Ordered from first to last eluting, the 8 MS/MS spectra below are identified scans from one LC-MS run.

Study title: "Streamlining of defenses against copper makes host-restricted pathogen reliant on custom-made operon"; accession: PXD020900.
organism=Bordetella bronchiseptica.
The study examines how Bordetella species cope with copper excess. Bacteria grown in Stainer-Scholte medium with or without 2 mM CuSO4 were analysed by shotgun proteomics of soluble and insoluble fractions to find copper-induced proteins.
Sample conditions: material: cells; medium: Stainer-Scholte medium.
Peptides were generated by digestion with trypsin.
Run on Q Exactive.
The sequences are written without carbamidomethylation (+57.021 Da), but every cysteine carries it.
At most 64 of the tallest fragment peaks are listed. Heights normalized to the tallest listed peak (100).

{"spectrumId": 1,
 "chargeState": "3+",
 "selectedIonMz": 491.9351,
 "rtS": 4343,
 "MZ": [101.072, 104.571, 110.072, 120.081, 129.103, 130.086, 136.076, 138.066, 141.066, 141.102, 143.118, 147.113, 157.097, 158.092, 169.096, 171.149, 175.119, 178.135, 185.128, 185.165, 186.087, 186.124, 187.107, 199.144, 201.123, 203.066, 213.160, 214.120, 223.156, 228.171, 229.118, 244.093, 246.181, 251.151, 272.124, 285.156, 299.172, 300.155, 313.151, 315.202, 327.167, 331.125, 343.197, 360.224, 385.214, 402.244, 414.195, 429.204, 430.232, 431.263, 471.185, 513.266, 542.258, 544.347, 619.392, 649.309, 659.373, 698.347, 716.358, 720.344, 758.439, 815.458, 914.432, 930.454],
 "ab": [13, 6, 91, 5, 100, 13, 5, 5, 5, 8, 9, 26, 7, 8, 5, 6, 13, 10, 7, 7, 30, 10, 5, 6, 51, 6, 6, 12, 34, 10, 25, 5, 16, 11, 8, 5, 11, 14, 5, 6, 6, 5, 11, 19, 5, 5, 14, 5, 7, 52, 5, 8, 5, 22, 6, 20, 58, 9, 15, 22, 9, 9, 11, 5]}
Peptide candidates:
- VKSDQTGVDIANVK [99%]
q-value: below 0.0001
Fragment ions: 101.072 = Imm-Q, 129.103 = y1-H2O, 130.086 = y1-NH3, 147.113 = y1, 228.171 = b2, 246.181 = y2, 272.124 = internal-GVD, 285.156 = internal-ANV, 299.172 = internal-IAN, 300.155 = internal-DIA, 315.202 = b3, 331.125 = internal-SDQ, 343.197 = y3-NH3, 360.224 = y3, 430.232 = b4, 431.263 = y4, 513.266 = b10-H2O++, 544.347 = y5, 659.373 = y6, 698.347 = b7-H2O, 716.358 = b7, 758.439 = y7, 815.458 = y8, 930.454 = b9
Probable co-eluting peptide: HIVVLGHASCGGIR (3+, m/z 492.60): 175.119 = y1, 251.151 = b2, 402.244 = y4, 619.392 = b6, 649.309 = y6, 720.344 = y7, 914.432 = y9

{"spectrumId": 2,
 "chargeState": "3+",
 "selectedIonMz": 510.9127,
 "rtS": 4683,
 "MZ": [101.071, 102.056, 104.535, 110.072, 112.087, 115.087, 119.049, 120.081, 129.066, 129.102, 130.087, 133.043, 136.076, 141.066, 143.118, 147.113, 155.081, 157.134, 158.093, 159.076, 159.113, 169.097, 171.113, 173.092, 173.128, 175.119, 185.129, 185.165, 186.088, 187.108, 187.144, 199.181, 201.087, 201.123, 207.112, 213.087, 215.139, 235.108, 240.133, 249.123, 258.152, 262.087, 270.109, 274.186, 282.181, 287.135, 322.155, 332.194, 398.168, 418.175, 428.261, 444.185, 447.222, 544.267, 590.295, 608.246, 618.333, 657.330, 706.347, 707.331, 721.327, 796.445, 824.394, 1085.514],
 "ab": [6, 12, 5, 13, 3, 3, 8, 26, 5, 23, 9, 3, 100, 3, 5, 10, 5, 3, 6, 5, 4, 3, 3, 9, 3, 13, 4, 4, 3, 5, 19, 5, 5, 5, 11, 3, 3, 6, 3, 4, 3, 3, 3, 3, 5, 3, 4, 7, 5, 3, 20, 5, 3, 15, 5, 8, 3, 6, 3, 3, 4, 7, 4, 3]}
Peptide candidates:
- KAGEGFYAYPDGQK [90%]
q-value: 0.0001; Source protein: 3-hydroxyacyl-CoA dehydrogenase, NAD binding domain protein (L490_4408, A0ABR4RMZ7)
Fragment ions: 101.071 = Imm-Q, 102.056 = Imm-E, 120.081 = b3-H2O++, 129.102 = y1-H2O, 130.087 = y1-NH3, 136.076 = Imm-Y, 147.113 = y1, 240.133 = b3-NH3, 270.109 = internal-PDG, 287.135 = b6-NH3++, 332.194 = y3, 398.168 = internal-PDGQ, 447.222 = y4, 590.295 = b6, 707.331 = y6, 824.394 = b8

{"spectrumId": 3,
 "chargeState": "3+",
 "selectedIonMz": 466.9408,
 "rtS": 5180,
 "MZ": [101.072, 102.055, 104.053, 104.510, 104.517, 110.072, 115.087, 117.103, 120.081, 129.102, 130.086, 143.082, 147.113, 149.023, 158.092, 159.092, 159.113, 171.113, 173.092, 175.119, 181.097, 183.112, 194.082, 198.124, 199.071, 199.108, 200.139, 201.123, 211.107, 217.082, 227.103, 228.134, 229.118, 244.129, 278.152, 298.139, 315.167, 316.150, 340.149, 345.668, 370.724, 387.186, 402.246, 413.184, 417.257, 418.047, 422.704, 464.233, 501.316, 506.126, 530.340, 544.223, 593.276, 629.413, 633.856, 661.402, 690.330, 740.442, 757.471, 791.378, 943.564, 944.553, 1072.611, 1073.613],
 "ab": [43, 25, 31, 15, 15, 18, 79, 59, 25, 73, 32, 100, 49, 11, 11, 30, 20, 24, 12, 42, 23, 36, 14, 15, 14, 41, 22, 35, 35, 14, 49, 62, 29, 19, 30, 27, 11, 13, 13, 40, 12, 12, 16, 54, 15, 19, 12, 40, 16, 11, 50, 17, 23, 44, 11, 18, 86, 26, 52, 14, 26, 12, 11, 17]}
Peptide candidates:
- VQVESVQVLNRK [99%]
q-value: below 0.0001; Source protein: Large ribosomal subunit protein uL23 (rplW, Q7WRC3)
Fragment ions: 101.072 = Imm-Q, 102.055 = Imm-E, 129.102 = y1-H2O, 130.086 = y1-NH3, 147.113 = y1, 200.139 = a2, 211.107 = b2-NH3, 228.134 = b2, 298.139 = internal-VES-H2O, 315.167 = internal-SVQ, 316.150 = internal-VES, 370.724 = y6-NH3++, 417.257 = y3, 530.340 = y4, 629.413 = y5, 740.442 = y6-NH3, 757.471 = y6, 943.564 = y8, 1072.611 = y9
Probable co-eluting peptide: AATPEWMK (2+, m/z 467.23): 143.082 = b2, 244.129 = b3, 278.152 = y2, 464.233 = y3, 593.276 = y4, 690.330 = y5, 791.378 = y6

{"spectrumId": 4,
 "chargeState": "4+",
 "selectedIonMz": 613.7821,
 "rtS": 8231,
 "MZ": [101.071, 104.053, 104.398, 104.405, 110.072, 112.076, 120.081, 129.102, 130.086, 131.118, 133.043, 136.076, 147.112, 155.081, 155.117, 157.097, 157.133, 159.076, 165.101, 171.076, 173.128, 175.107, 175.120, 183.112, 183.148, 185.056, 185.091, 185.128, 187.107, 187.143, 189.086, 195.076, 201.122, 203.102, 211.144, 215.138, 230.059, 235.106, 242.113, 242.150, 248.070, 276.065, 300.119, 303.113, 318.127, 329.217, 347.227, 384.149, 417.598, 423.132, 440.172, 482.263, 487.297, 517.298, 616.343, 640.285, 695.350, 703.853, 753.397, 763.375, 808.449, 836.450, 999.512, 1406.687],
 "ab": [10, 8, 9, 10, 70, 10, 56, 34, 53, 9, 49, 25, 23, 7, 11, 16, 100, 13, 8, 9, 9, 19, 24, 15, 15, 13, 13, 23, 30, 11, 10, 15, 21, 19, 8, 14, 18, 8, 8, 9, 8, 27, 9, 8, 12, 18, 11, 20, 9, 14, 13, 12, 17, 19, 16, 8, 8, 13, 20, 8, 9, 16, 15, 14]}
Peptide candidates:
- ALCDFCAAHPLEQADHEALQR [90%]
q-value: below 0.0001; Source protein: N-acetyltransferase YedL (L490_0676, A0ABR4RH78)
Fragment ions: 101.071 = Imm-Q, 110.072 = Imm-H, 120.081 = Imm-F, 133.043 = Imm-C(cam), 157.133 = a2, 175.120 = y1, 185.128 = b2, 303.113 = internal-CAA, 423.132 = internal-CDF, 440.172 = internal-CAAH, 487.297 = y4, 616.343 = y5, 695.350 = y12-NH3++, 703.853 = y12++, 753.397 = y6, 763.375 = y13-H2O++, 1406.687 = y12

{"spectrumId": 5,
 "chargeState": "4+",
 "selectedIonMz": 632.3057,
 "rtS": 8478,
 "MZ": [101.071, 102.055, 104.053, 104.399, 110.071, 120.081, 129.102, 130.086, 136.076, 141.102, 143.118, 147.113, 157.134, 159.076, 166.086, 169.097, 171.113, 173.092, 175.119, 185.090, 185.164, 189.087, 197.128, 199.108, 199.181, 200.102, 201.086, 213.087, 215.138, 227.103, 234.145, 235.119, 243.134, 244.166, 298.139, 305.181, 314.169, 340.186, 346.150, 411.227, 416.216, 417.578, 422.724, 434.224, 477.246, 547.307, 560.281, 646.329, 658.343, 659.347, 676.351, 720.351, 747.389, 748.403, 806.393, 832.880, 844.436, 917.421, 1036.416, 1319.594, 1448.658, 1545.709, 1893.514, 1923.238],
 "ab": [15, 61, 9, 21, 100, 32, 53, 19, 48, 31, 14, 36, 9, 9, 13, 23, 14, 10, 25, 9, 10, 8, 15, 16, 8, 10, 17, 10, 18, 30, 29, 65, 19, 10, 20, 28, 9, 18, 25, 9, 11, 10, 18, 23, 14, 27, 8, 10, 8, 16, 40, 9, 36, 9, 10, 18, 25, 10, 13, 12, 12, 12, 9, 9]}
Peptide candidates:
- HPEIVAYRDLDEEDPAEIEASK [90%]
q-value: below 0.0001; Source protein: Succinate--CoA ligase [ADP-forming] subunit beta (sucC, Q7WKM5)
Fragment ions: 102.055 = Imm-E, 110.071 = Imm-H, 129.102 = y1-H2O, 130.086 = y1-NH3, 136.076 = Imm-Y, 141.102 = internal-PA-CO, 143.118 = internal-VA-CO, 147.113 = y1, 159.076 = internal-AS, 169.097 = internal-PA, 171.113 = internal-VA, 173.092 = internal-AE-CO, 185.090 = internal-DP-CO, 199.108 = internal-PE-CO, 201.086 = internal-AE, 213.087 = internal-DP, 215.138 = internal-EI-CO, 227.103 = internal-PE, 234.145 = y2, 235.119 = b2, 243.134 = internal-EI, 298.139 = internal-PAE, 305.181 = y3, 314.169 = internal-AEI, 340.186 = internal-PEI, 346.150 = b3-H2O, 411.227 = internal-PAEI, 416.216 = y4-H2O, 422.724 = y8++, 434.224 = y4, 477.246 = b4, 547.307 = y5, 646.329 = b11-H2O++, 658.343 = y6-H2O, 676.351 = y6, 747.389 = y7, 832.880 = b14-H2O++, 844.436 = y8, 917.421 = b16-NH3++

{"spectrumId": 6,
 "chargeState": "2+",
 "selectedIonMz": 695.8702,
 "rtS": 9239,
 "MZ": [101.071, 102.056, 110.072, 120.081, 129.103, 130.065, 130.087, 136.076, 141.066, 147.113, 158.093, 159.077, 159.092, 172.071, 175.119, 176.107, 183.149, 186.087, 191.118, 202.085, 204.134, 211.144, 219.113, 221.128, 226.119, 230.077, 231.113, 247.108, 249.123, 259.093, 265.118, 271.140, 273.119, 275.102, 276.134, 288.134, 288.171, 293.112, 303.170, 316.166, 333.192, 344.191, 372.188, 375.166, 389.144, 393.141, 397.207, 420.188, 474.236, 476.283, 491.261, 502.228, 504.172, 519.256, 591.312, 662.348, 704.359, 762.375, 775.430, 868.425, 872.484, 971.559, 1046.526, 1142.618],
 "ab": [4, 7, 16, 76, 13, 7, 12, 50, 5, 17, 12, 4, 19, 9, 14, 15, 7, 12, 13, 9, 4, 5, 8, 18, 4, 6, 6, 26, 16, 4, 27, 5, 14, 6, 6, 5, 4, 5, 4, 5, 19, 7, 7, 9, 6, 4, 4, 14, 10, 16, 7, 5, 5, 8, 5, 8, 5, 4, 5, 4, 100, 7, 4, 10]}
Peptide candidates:
- FTGNVPLADTLSR [99%]
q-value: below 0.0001; Source protein: FCD domain protein (L490_4309, A0ABR4RID4)
Fragment ions: 120.081 = Imm-F, 141.066 = internal-TG-H2O, 158.093 = y1-NH3, 159.077 = internal-TG, 172.071 = internal-GN, 175.119 = y1, 183.149 = internal-PL-CO, 211.144 = internal-PL, 221.128 = a2, 231.113 = b2-H2O, 249.123 = b2, 271.140 = internal-GNV, 273.119 = internal-TGN, 288.134 = b3-H2O, 372.188 = internal-TGNV, 397.207 = internal-PLAD, 420.188 = b4, 476.283 = y4, 491.261 = a5, 502.228 = b5-NH3, 519.256 = b5, 591.312 = y5, 662.348 = y6, 775.430 = y7, 872.484 = y8, 971.559 = y9, 1142.618 = y11

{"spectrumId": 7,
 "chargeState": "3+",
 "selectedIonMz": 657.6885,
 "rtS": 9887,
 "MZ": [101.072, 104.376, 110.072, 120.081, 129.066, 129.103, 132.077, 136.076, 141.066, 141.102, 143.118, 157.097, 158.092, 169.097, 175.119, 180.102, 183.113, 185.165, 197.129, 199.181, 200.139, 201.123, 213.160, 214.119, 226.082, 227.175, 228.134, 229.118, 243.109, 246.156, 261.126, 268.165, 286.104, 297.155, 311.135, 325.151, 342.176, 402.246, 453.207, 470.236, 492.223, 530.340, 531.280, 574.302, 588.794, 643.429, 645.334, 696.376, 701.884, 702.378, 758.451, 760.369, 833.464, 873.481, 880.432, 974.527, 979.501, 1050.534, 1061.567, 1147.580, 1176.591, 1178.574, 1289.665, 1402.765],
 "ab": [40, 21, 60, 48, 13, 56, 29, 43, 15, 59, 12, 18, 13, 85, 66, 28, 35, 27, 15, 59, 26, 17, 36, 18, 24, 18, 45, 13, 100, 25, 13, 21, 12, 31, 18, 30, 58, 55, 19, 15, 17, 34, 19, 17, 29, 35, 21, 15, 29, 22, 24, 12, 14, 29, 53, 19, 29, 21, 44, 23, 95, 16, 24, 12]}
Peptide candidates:
- AGVNQVLIDSTDDLKGVAR [99%]
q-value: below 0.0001; Source protein: Phenylacetic acid degradation protein paaN (paaN, A0ABR4RAE5)
Fragment ions: 101.072 = a2, 129.066 = b2, 129.103 = internal-GV-CO, 157.097 = internal-GV, 158.092 = y1-NH3, 175.119 = y1, 185.165 = internal-VL-CO, 199.181 = internal-LI-CO, 200.139 = a3, 201.123 = internal-ID-CO, 213.160 = internal-VL, 214.119 = internal-VN, 227.175 = internal-LI, 228.134 = b3, 229.118 = internal-ID, 243.109 = internal-NQ, 246.156 = y2, 325.151 = b4-NH3, 342.176 = b4, 402.246 = y4, 453.207 = b5-NH3, 470.236 = b5, 530.340 = y5, 531.280 = y10++, 588.794 = y11++, 643.429 = y6, 645.334 = y12++, 701.884 = y13++, 758.451 = y7, 873.481 = y8, 974.527 = y9, 979.501 = b10-H2O, 1061.567 = y10, 1176.591 = y11, 1289.665 = y12, 1402.765 = y13

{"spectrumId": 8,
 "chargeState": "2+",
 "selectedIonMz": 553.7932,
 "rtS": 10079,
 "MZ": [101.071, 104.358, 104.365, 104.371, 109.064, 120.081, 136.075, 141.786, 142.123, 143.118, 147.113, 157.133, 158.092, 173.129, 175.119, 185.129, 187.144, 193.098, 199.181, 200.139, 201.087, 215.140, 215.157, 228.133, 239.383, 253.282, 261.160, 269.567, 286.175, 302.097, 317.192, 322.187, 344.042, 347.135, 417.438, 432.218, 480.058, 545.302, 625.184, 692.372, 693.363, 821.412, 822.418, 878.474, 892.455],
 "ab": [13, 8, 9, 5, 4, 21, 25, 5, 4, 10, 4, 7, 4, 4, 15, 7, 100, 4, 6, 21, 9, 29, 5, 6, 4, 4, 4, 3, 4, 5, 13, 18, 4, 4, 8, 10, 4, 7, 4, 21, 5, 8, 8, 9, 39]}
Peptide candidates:
- TLAEFLDAAR [99%]
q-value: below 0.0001; Source protein: Tripartite tricarboxylate transporter family receptor (L490_4003, A0ABR4RAA5)
Fragment ions: 120.081 = Imm-F, 157.133 = internal-LA-CO, 158.092 = y1-NH3, 175.119 = y1, 185.129 = internal-LA, 187.144 = a2, 201.087 = internal-AE, 215.140 = b2, 261.160 = internal-FL, 286.175 = b3, 317.192 = y3, 432.218 = y4, 545.302 = y5, 692.372 = y6, 821.412 = y7, 822.418 = y7 isotope, 892.455 = y8